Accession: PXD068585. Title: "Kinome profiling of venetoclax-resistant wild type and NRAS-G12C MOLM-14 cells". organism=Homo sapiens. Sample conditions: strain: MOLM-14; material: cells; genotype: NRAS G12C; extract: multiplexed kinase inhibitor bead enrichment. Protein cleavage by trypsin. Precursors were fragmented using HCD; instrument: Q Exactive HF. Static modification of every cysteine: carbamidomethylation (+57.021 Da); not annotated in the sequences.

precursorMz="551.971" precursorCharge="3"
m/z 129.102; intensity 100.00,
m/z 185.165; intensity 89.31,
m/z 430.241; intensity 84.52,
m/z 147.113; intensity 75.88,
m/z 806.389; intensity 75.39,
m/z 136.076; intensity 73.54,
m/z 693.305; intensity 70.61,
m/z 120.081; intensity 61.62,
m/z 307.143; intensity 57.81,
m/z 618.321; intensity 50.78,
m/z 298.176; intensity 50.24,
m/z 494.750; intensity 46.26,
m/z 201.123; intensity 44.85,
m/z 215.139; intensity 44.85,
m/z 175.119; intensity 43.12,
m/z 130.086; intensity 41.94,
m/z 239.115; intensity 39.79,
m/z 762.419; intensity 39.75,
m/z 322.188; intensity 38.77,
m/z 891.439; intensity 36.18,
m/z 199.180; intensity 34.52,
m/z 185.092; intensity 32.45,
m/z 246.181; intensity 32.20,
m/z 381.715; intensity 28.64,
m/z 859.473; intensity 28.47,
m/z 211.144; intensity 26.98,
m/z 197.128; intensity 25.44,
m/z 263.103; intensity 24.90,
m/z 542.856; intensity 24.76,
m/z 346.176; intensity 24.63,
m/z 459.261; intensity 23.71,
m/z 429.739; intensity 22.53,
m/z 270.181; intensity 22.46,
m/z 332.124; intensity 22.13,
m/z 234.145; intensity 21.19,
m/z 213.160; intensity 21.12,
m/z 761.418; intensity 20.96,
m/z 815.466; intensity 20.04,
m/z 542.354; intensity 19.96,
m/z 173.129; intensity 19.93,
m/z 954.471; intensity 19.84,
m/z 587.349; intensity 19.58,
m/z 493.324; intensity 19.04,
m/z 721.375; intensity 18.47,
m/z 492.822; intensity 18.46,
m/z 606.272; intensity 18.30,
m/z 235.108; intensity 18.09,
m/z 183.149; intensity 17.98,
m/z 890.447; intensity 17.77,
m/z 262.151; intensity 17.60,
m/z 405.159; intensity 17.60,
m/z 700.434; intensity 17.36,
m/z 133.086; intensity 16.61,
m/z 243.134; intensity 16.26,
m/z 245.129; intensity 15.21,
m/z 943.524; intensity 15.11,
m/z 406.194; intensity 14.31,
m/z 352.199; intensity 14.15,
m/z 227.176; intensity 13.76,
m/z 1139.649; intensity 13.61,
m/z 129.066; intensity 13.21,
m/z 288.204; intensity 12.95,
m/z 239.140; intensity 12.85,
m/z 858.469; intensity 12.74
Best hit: LVTHLM[Oxidation]GADLNNIVK
Chance of being right: 98%
PTMs: oxidation on M6
Molecular formula: C72H124N20O22S
Monoisotopic mass: 1652.8920 Da
Share of listed intensity explained: 24%
Protein: Mitogen-activated protein kinase 14 (MAPK14, Q16539)
Precursor neutral mass: 1652.891 Da
Termini: one end was not made by the enzyme
Annotated peaks: 147.113 -> y1; 246.181 -> y2; 587.349 -> y5; 700.434 -> y6; 815.466 -> y7; 943.524 -> y9; 721.375 -> y13++; 213.160 -> b2; 954.471 -> b9; 129.102 -> y1-H2O; 130.086 -> y1-NH3; 1139.649 -> y11-CH4SO; 185.165 -> a2